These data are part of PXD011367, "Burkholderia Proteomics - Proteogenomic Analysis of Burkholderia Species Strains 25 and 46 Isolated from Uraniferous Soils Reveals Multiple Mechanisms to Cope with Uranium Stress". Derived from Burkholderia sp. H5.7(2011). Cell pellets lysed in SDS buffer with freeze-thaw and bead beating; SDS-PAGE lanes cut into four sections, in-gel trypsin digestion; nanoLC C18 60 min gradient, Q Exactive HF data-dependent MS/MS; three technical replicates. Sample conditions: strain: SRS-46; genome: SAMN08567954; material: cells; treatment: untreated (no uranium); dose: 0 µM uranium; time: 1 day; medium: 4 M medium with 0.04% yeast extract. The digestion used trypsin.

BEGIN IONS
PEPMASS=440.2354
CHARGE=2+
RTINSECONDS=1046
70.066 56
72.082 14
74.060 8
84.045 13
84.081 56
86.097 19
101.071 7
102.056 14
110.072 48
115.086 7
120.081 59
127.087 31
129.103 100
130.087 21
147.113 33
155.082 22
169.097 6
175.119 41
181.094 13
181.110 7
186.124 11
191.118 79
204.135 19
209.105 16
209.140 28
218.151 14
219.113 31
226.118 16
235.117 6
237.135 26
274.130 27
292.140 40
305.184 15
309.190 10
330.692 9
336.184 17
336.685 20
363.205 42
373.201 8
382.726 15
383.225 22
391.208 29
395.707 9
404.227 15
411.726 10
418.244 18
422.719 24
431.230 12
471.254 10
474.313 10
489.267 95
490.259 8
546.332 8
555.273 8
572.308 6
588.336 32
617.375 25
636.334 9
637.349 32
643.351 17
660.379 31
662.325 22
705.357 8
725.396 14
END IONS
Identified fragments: 147.113 [y1 +K], 204.135 [y2 +G], 305.184 [y3 +T], 489.267 [y5 +PS], 588.336 [y6 +V], 725.396 [y7 +H], 363.205 [y7^2], 411.726 [y8^2 +P], 155.082 [b2 +GP], 292.140 [b3 +H], 391.208 [b4 +V], 129.103 [y1-18], 130.087 [y1-17], 186.124 [y2-18], 471.254 [y5-18], 274.130 [b3-18], 373.201 [b4-18], 127.087 [a2], 431.230 [p-18^2], 70.066 [Imm-P], 72.082 [Imm-V], 74.060 [Imm-T], 84.081 [Imm-K-17], 110.072 [Imm-H]
Peptide candidates:
* GPHVPSTGK (confidence 99%)
Modifications: none
Elemental formula: C38H62N12O12
Monoisotopic mass: 878.4610 Da
Matched intensity: 50%
Measured neutral mass: 878.456 Da
Order not fixed by the main ion series: P5-S6